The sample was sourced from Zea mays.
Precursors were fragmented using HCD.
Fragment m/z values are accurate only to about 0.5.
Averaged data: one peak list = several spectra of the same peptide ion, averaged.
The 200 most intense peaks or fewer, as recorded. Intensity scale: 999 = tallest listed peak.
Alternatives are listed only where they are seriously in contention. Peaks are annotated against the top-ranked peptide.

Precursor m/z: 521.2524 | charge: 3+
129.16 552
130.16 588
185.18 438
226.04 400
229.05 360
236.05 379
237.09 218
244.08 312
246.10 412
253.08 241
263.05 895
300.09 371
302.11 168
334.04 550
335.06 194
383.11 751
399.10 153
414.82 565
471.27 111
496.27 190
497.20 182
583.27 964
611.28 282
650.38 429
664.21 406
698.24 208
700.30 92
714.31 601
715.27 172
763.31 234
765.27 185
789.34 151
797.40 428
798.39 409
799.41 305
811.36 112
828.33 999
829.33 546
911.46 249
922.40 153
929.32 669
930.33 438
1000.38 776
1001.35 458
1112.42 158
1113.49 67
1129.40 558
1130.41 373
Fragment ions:
246.10  y2
383.11  y3
583.27  y5
714.31  y6
828.33  y7
414.82  y7²⁺
929.32  y8
1000.38  y9
1129.40  y10
650.38  y12²⁺
263.05  b2
811.36  y7-NH3
1112.42  y10-NH3
334.04  b3 or y9³⁺
715.27  y6+i
829.33  y7+i
930.33  y8+i
1001.35  y9+i
1113.49  y10-NH3+i
1130.41  y10+i
Peptide: VYAVEATNMAEHAR (firm, 99%)
Mods: none | Theoretical neutral mass: 1560.7355 Da | Share of listed intensity explained: 57% | Order not shown by the fragments: V1-Y2, A3-V4, A10-E11, A13-R14